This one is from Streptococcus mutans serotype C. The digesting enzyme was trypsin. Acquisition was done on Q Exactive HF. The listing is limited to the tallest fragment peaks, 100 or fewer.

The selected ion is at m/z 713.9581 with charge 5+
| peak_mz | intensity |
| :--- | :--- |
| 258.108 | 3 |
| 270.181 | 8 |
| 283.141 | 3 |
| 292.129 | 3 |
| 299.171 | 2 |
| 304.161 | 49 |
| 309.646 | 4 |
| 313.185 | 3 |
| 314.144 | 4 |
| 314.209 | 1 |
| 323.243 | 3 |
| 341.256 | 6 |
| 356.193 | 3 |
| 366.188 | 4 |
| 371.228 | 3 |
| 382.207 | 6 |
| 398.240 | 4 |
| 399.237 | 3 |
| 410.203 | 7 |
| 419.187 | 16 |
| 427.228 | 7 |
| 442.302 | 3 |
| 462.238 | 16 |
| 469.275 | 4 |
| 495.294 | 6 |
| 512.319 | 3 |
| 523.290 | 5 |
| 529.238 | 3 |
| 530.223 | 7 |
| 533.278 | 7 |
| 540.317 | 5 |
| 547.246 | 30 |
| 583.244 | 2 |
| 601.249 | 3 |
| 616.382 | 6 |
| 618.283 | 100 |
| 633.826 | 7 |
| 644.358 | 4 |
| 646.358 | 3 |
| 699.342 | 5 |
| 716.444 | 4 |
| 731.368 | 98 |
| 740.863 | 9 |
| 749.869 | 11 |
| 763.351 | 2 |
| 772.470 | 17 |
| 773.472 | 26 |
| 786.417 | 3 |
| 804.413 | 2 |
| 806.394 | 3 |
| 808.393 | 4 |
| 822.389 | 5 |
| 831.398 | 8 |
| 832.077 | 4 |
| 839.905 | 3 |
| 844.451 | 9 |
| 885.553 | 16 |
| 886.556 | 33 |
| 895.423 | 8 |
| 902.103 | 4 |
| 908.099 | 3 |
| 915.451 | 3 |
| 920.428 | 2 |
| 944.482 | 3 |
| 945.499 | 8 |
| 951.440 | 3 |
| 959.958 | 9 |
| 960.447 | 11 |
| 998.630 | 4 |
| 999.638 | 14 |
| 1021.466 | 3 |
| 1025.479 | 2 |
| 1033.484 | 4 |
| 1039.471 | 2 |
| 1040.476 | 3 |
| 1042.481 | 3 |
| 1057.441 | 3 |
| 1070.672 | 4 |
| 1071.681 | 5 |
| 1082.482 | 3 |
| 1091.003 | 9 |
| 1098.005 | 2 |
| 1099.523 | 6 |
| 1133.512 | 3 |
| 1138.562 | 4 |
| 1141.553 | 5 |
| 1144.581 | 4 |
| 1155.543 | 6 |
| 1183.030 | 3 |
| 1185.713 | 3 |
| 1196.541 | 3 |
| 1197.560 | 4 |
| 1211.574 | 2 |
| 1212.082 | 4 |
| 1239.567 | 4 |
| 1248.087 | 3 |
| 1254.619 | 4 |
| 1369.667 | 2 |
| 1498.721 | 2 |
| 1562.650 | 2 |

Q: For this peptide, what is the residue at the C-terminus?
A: R, arginine.

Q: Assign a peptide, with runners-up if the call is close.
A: VKLTSDAQTGHQMTYQEFDKIAQTLIAQDER, probability 99%

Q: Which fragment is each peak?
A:
618.28,y5
731.37,y6
304.16,y2
547.25,y4
419.19,y3
749.87,b14(2+)
740.86,b14-H2O(2+)
844.45,y7
959.96,b17(2+)
1091.00,b19(2+)
945.50,y8
895.42,b16(2+)
831.40,b15(2+)
530.22,y4-NH3
633.83,b12(2+)
341.26,b3
699.34,b13(2+)
822.39,b15-H2O(2+)
1141.55,y19-H2O(2+)
1033.48,b18(2+)
309.65,y5(2+)
644.36,b6
1144.58,y10
366.19,y6(2+)
1212.08,b21(2+) iso1
944.48,y16-NH3(2+)
323.24,b3-H2O
529.24,y4-H2O
258.11,int QE
908.10,b24(3+)
292.13,int YQ
442.30,b4
951.44,b17-NH3(2+)
313.19,int IAQ
601.25,y5-NH3
1082.48,b19-NH3(2+)
1498.72,b14
1211.57,b21(2+)
Likely co-fragmented peptide: LGANAILGVSIAVAR, charge 2, m/z 712.93; its peaks: b4 356.19, b5 427.23, b6 540.32, y8 772.47, y9 885.55, y10 998.63